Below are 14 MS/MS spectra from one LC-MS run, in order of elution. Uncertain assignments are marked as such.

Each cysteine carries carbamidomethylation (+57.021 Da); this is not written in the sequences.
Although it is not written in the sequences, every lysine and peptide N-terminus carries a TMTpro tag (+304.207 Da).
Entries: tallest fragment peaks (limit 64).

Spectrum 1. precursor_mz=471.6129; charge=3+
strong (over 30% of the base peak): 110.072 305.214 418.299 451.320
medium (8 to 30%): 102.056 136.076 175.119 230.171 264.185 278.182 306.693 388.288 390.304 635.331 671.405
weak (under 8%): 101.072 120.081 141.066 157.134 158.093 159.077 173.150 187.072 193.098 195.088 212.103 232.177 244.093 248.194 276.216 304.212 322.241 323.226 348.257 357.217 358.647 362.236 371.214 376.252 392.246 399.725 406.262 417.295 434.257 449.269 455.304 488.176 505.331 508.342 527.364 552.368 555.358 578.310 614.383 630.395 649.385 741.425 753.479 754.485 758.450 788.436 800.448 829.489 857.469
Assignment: LHGEGYK at M+1
Conf.: confident, 99%
Mods: only the fixed ones
Calculated mass: 1410.8116 Da
Explained intensity: 66%
Bonds covered: 6 of 6
Measured neutral mass: 1411.817 Da (M+1 peak)
Residues the ladder does not order: none
Fragment annotation:
ion	m/z
imm E	102.056
imm H	110.072
imm Y	136.076
internal GE-CO	159.077
internal GE	187.072
internal HG	195.088
internal GEG	244.093
b2 2+	278.182
cleaved tag	305.214
b3 2+	306.693
b4 2+	371.214
a1	390.304
b5 2+	399.725
b1	418.299
y1	451.320
a2	527.364
b2	555.358
y2	614.383
y3	671.405
b4	741.425
y4	800.448
y5	857.469

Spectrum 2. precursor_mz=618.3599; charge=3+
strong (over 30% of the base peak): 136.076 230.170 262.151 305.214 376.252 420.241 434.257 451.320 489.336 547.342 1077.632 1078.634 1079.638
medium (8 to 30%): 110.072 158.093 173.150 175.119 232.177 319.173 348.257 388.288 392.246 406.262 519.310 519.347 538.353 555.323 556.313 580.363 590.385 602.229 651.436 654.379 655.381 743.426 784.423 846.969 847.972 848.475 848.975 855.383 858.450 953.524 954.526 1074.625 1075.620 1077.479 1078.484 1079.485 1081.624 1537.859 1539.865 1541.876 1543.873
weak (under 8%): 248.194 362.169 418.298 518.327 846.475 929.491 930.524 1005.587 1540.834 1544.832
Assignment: DKAADYEK at M+1
Conf.: confident, 99%
Mods: only the fixed ones
Calculated mass: 1851.0560 Da
Explained intensity: 23%
Bonds covered: 6 of 7
Measured neutral mass: 1852.058 Da (M+1 peak)
Residues the ladder does not order: K2-A3
Fragment annotation:
ion	m/z
imm Y	136.076
cleaved tag	305.214
a1	392.246
b1	420.241
y1	451.320
b5 2+	555.323
y2	580.363
y3	743.426
y4	858.450
y5	929.491

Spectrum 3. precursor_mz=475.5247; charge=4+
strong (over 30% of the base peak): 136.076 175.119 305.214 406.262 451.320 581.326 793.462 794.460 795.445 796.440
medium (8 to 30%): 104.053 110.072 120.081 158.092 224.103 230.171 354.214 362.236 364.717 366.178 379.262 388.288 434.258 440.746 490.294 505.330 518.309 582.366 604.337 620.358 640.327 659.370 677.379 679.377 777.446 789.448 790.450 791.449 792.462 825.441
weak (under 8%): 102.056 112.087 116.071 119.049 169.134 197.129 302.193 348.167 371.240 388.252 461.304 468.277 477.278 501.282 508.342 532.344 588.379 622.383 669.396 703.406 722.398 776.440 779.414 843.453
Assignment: GQNIEVHLDHK at M+1
Conf.: confident, 99%
Mods: only the fixed ones
Calculated mass: 1897.0667 Da
Explained intensity: 23%
Bonds covered: 7 of 10
Measured neutral mass: 1898.070 Da (M+1 peak)
Residues the ladder does not order: I4-V6, H7-L8
Fragment annotation:
ion	m/z
imm E	102.056
imm H	110.072
cleaved tag	305.214
internal EVH-H2O	348.167
b1	362.236
internal EVH	366.178
y1	451.320
y5-H2O 2+	468.277
y5 2+	477.278
b2	490.294
y2	588.379
b3	604.337
y3	703.406

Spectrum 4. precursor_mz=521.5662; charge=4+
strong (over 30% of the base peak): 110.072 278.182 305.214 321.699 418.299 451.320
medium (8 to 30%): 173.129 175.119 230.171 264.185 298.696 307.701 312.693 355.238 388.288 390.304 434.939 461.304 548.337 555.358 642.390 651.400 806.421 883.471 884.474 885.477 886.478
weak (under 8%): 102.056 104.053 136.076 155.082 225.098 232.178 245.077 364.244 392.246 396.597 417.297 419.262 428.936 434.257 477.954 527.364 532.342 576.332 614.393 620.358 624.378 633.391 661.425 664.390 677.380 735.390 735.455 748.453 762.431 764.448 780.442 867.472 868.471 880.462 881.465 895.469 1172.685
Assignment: LHSIKDEEAK at M+1
Conf.: confident, 99%
Mods: only the fixed ones
Calculated mass: 2081.2302 Da
Explained intensity: 67%
Bonds covered: 8 of 9
Measured neutral mass: 2082.236 Da (M+1 peak)
Residues the ladder does not order: E8-A9
Fragment annotation:
ion	m/z
imm E	102.056
imm H	110.072
internal HS	225.098
internal DE	245.077
b2 2+	278.182
cleaved tag	305.214
b3-H2O 2+	312.693
b3 2+	321.699
a1	390.304
b5 3+	396.597
b1	418.299
b6 3+	434.939
y1	451.320
b7 3+	477.954
a2	527.364
internal KD	548.337
b2	555.358
a3	614.393
b3-H2O	624.378
y3-H2O	633.391
b3	642.390
y3	651.400
internal IKD	661.425
y6 2+	664.390
internal KDE	677.380
internal SIKD	748.453
y4-H2O	762.431
y8 2+	764.448
y4	780.442
internal KDEE	806.421
y5	895.469

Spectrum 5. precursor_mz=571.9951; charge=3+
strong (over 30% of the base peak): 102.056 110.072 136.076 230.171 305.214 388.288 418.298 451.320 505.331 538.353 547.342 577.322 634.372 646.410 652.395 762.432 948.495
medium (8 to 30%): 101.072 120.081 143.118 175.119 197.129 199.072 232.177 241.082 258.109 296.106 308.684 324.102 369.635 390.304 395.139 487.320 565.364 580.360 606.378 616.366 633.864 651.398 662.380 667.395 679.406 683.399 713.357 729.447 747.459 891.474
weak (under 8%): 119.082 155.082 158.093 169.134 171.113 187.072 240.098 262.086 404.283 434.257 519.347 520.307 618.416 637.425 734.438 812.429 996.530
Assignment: LSEQEGINSK at M+1
Conf.: confident, 99%
Mods: only the fixed ones
Calculated mass: 1711.9602 Da
Explained intensity: 47%
Bonds covered: 9 of 9
Measured neutral mass: 1712.963 Da (M+1 peak)
Residues the ladder does not order: none
Fragment annotation:
ion	m/z
imm Q	101.072
imm E	102.056
cleaved tag	305.214
a1	390.304
b1	418.298
y1	451.320
b2-H2O	487.320
b2	505.331
y2	538.353
a3	606.378
b3-H2O	616.366
b3	634.372
y3	652.395
a4	734.438
b4	762.432
b5	891.474
b6	948.495

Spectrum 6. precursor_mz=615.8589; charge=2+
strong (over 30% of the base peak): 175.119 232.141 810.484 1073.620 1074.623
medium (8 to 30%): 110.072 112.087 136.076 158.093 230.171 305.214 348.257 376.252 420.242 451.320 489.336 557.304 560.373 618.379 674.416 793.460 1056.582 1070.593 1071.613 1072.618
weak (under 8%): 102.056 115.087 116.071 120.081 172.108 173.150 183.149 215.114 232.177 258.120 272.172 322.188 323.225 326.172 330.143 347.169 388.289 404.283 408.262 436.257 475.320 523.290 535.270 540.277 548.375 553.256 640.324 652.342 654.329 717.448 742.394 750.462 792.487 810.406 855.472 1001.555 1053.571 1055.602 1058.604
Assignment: ALANPIDGR
Conf.: confident, 99%
Mods: only the fixed ones
Calculated mass: 1229.7053 Da
Explained intensity: 40%
Bonds covered: 7 of 8
Measured neutral mass: 1229.703 Da
Residues the ladder does not order: P5-I6
Fragment annotation:
ion	m/z
imm R-NH3	112.087
y1-NH3	158.093
y1	175.119
y2-NH3	215.114
y2	232.141
cleaved tag	305.214
internal PID	326.172
y3-NH3	330.143
y3	347.169
a1	348.257
b1	376.252
b2	489.336
y5-NH3	540.277
y5	557.304
b3	560.373
b4	674.416
y8	855.472

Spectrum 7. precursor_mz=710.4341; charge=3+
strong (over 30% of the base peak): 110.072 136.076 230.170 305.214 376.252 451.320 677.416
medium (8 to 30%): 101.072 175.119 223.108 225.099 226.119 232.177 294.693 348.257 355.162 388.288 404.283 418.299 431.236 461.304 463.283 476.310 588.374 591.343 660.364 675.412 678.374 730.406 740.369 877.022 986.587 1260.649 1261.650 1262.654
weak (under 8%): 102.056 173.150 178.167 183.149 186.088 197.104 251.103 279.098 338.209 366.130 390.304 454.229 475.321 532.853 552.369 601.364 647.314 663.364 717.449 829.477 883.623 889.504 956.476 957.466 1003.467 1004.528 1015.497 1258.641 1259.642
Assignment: APQEVTSEVKK at M+1
Conf.: confident, 99%
Mods: only the fixed ones
Calculated mass: 2127.2721 Da
Explained intensity: 32%
Bonds covered: 6 of 10
Measured neutral mass: 2128.280 Da (M+1 peak)
Residues the ladder does not order: P2-Q3, T6-V9
Fragment annotation:
ion	m/z
imm Q	101.072
imm E	102.056
cleaved tag	305.214
a1	348.257
internal PQE	355.162
b1	376.252
y1	451.320
internal PQEV	454.229
b3	601.364
b4	730.406
b5	829.477
y10 2+	877.022
y2	883.623

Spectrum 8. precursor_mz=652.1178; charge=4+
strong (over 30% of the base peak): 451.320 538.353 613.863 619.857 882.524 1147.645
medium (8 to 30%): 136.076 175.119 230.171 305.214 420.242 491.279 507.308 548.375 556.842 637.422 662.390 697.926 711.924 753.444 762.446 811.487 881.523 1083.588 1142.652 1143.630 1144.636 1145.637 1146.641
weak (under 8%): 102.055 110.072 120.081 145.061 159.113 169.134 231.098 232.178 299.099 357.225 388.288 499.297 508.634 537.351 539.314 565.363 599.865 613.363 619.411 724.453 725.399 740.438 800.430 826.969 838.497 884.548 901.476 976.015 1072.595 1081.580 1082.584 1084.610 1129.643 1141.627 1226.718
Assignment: VERPQVVNPVTEN[+0.9840]GGSVSK
Conf.: likely, 80%
Not ruled out: VERPQVVNPVTENGGSVSK at M+1 (unlikely, 20%)
Measured neutral mass: 2604.442 Da
Fragment annotation, taking the likeliest candidate:
ion	m/z
imm E	102.055
internal GS	145.061
internal TE	231.098
cleaved tag	305.214
y1	451.320
b6 2+	507.308
y2	538.353
b7 2+	556.842
b8 2+	613.863
y3-H2O	619.411
y3	637.422
b9 2+	662.390
b10 2+	711.924
y4	724.453
b11-H2O 2+	753.444
b11 2+	762.446
b12 2+	826.969
y6	838.497
b16-H2O 2+	976.015
b8	1226.718

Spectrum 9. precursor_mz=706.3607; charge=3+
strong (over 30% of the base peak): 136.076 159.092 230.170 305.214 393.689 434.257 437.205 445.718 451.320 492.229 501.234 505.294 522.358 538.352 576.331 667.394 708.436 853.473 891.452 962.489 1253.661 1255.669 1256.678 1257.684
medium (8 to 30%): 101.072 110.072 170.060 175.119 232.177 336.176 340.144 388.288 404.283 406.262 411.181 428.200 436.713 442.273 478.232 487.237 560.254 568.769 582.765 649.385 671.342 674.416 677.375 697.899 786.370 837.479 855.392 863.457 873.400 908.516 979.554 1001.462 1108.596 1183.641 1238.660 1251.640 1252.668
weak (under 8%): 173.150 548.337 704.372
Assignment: HNDDSQYVWESK at M+1
Conf.: confident, 99%
Mods: only the fixed ones
Calculated mass: 2115.0518 Da
Explained intensity: 41%
Bonds covered: 10 of 11
Measured neutral mass: 2116.060 Da (M+1 peak)
Residues the ladder does not order: N2-D3
Fragment annotation:
ion	m/z
imm Q	101.072
imm H	110.072
imm Y	136.076
imm W	159.092
cleaved tag	305.214
b3 2+	336.176
b4 2+	393.689
b5-H2O 2+	428.200
b5 2+	437.205
b1	442.273
y1	451.320
internal SQYV	478.232
b6-H2O 2+	492.229
b6 2+	501.234
y2	538.352
b7 2+	582.765
y3-H2O	649.385
y3	667.394
b3	671.342
b4	786.370
y4	853.473
b5-H2O	855.392
b5	873.400
b6	1001.462

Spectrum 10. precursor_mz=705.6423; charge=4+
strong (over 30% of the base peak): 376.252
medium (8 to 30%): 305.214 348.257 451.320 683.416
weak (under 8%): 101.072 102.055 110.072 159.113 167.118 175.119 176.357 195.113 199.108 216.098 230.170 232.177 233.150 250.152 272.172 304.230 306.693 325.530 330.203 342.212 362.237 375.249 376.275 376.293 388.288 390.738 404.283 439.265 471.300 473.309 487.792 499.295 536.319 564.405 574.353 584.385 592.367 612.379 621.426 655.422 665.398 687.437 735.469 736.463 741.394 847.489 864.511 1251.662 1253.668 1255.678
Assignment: GHLAPPPPPPSASQESVENGIK at M+2
Conf.: confident, 98%
Mods: only the fixed ones
Calculated mass: 2816.5318 Da
Explained intensity: 34%
Bonds covered: 13 of 21
Measured neutral mass: 2818.540 Da (M+2 peak)
Residues the ladder does not order: P9-V17
Fragment annotation:
ion	m/z
imm Q	101.072
imm E	102.055
imm H	110.072
b2 2+	250.152
cleaved tag	305.214
b3 2+	306.693
b4 2+	342.212
b1	362.237
b5 2+	390.738
b6 2+	439.265
y1	451.320
a2	471.300
b7 2+	487.792
b2	499.295
b8 2+	536.319
y2	564.405
a3	584.385
b3	612.379
y3	621.426
a4	655.422
b4	683.416
y4	735.469
y5-NH3	847.489
y5	864.511

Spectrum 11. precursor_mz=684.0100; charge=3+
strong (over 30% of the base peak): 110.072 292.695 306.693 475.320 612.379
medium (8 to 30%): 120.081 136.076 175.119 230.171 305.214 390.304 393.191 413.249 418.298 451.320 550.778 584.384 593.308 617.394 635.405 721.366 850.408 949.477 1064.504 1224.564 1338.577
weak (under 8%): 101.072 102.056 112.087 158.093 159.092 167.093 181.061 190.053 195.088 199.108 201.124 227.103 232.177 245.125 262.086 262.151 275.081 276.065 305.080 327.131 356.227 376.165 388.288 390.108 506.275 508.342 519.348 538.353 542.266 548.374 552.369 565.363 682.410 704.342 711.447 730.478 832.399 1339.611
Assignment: LGHVNCDVEQSIMSR at M+1
Conf.: confident, 99%
Mods: only the fixed ones
Calculated mass: 2048.0104 Da
Explained intensity: 73%
Bonds covered: 14 of 14
Measured neutral mass: 2049.008 Da (M+1 peak)
Residues the ladder does not order: none
Fragment annotation:
ion	m/z
imm Q	101.072
imm E	102.056
imm H	110.072
imm R-NH3	112.087
y1-NH3	158.093
internal GH-CO	167.093
y1	175.119
internal GH	195.088
internal SI	201.124
y2-NH3	245.125
y2	262.151
internal NC	275.081
internal CD	276.065
cleaved tag	305.214
b3 2+	306.693
b4 2+	356.227
y3-NH3	376.165
internal NCD	390.108
a1	390.304
y3	393.191
b5 2+	413.249
b1	418.298
b2	475.320
y4	506.275
b7-NH3 2+	542.266
b7 2+	550.778
a3	584.384
y5	593.308
b3	612.379
y6-NH3	704.342
b4	711.447
y6	721.366
y7-H2O	832.399
y7	850.408
y8	949.477
y9	1064.504
y11	1338.577

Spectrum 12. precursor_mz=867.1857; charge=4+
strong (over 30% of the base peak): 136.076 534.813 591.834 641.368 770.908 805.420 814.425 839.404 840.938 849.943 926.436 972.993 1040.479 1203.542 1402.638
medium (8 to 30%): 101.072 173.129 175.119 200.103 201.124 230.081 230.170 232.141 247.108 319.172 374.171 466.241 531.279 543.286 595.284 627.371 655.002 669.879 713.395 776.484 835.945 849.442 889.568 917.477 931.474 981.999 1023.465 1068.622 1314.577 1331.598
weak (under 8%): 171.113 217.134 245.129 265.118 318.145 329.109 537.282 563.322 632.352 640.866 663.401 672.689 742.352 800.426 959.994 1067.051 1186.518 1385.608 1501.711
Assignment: SKEDGGVGSDSAYTVAQYNSPFEFSGR at M+2
Conf.: confident, 99%
Mods: only the fixed ones
Calculated mass: 3462.6825 Da
Explained intensity: 85%
Bonds covered: 23 of 26
Measured neutral mass: 3464.714 Da (M+2 peak)
Residues the ladder does not order: S1-D4
Fragment annotation:
ion	m/z
imm Q	101.072
imm Y	136.076
internal VA	171.113
internal TV-CO	173.129
y1	175.119
internal AQ	200.103
internal TV	201.124
internal PF-CO	217.134
y2	232.141
internal PF	245.129
internal YT-H2O	247.108
internal YT	265.118
y3	319.172
internal PFE	374.171
y4	466.241
b4 2+	534.813
b5 2+	563.322
b6 2+	591.834
y5	595.284
b7 2+	641.368
b8 2+	669.879
b9 2+	713.395
y6	742.352
b10 2+	770.908
b11-H2O 2+	805.420
b11 2+	814.425
y7	839.404
b12-H2O 2+	840.938
b12 2+	849.943
y8	926.436
b13 2+	931.474
b14-H2O 2+	972.993
b14 2+	981.999
y9	1040.479
b16 2+	1067.051
b4	1068.622
y10-NH3	1186.518
y10	1203.542
y11-NH3	1314.577
y11	1331.598
y12-NH3	1385.608
y12	1402.638
y13	1501.711

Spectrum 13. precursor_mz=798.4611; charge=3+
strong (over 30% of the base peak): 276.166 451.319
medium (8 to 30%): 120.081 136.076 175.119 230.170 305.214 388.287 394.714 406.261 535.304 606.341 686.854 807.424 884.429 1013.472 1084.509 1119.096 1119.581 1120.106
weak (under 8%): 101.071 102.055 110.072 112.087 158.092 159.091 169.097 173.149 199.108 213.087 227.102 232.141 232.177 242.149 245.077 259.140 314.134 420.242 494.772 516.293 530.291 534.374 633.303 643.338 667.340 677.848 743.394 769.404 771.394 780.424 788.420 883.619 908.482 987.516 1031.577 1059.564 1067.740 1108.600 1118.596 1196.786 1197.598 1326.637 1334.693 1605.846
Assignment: TEAYDEAIEALKK
Conf.: confident, 99%
Mods: only the fixed ones
Calculated mass: 2392.3671 Da
Explained intensity: 30%
Bonds covered: 11 of 12
Measured neutral mass: 2392.361 Da
Residues the ladder does not order: A10-L11
Fragment annotation:
ion	m/z
imm E	102.055
imm Y	136.076
cleaved tag	305.214
b1	406.261
y1	451.319
y4 2+	534.374
b2	535.304
b3	606.341
b4	769.404
y2	883.619
b5	884.429
b6	1013.472
y4	1067.740
b7	1084.509
y5	1196.786
b8	1197.598
b9	1326.637

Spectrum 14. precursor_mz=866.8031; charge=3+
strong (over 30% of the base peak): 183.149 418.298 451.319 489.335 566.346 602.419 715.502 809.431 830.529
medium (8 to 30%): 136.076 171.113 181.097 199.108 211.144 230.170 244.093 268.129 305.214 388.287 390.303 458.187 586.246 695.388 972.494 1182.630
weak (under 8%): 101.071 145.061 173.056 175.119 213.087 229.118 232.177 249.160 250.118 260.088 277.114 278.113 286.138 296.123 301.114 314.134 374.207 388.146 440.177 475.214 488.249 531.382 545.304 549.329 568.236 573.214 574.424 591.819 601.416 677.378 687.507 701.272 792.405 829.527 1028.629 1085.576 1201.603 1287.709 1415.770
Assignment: LAIIDPTSGDQPLYNEDK at M+1
Conf.: confident, 99%
Mods: only the fixed ones
Calculated mass: 2596.3881 Da
Explained intensity: 90%
Bonds covered: 14 of 17
Measured neutral mass: 2597.387 Da (M+1 peak)
Residues the ladder does not order: P6-T7, S8-D10
Fragment annotation:
ion	m/z
imm Q	101.071
imm Y	136.076
internal SG	145.061
internal PT-CO	171.113
internal GD	173.056
internal PT-H2O	181.097
internal PL-CO	183.149
internal PT	199.108
internal PL	211.144
internal DP	213.087
internal ID	229.118
internal DQ	244.093
internal YN-CO	250.118
internal SGD	260.088
internal PTS-H2O	268.129
internal YN	278.113
internal PTS	286.138
internal DPT-H2O	296.123
internal GDQ	301.114
cleaved tag	305.214
internal DPT	314.134
internal PLY	374.207
internal SGDQ	388.146
a1	390.303
b1	418.298
y1	451.319
internal PTSGD	458.187
internal PLYN	488.249
b2	489.335
y2	566.346
a3	574.424
internal PTSGDQ	586.246
y7 2+	591.819
b3	602.419
y3-H2O	677.378
a4	687.507
y3	695.388
b4	715.502
y4-NH3	792.405
y4	809.431
b5	830.529
y5	972.494
b7	1028.629
y6	1085.576
y7	1182.630
b10	1287.709
b11	1415.770

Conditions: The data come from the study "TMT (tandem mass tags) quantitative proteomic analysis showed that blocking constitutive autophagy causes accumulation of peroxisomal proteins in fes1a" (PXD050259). Sample: Arabidopsis thaliana. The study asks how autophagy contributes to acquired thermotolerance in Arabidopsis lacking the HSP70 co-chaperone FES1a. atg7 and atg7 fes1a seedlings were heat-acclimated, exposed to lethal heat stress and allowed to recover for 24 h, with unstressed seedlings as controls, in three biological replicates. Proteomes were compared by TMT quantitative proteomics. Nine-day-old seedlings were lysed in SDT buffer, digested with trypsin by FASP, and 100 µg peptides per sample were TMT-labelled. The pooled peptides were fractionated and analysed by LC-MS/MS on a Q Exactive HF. Cleavage enzyme: trypsin. These are HCD spectra acquired on Q Exactive HF.